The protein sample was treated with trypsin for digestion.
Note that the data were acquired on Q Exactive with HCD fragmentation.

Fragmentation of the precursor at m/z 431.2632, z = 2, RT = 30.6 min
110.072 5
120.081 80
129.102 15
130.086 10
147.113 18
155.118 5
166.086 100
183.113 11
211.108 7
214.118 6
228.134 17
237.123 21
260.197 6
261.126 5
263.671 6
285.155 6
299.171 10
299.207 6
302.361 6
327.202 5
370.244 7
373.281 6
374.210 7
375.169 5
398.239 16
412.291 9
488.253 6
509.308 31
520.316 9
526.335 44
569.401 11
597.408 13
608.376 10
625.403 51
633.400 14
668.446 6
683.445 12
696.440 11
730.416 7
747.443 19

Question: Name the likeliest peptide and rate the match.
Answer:
1) KVAINVAF - 98%

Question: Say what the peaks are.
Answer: 166.086 (y1), 237.123 (y2), 299.207 (b3), 412.291 (b4), 526.335 (b5), 263.671 (b5++), 625.403 (b6), 696.440 (b7), 509.308 (b5-NH3), 608.376 (b6-NH3), 597.408 (a6), 668.446 (a7), 214.118 (NV internal), 228.134 (IN internal), 285.155 (NVA internal), 299.171 (AIN internal), 327.202 (INV internal), 398.239 (VAIN internal), 120.081 (F immonium)